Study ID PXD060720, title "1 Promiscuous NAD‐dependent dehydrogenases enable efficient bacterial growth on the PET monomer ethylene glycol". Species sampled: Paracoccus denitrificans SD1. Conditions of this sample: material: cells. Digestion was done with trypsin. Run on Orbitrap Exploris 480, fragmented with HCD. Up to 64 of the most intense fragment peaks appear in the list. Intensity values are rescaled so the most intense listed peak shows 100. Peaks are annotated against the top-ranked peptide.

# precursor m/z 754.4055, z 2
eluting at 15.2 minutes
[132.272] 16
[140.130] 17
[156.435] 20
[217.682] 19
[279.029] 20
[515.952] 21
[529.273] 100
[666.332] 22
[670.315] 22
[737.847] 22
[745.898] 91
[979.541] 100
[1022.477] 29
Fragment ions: 979.541 is y(9), 529.273 is b(5), 666.332 is b(6), 745.898 is precursor-NH3 2+
Proposed peptide: RVTGDHVAVVGQNR
Chance of being right: 0.60
Runners-up: -
Precursor neutral mass: 1506.796 Da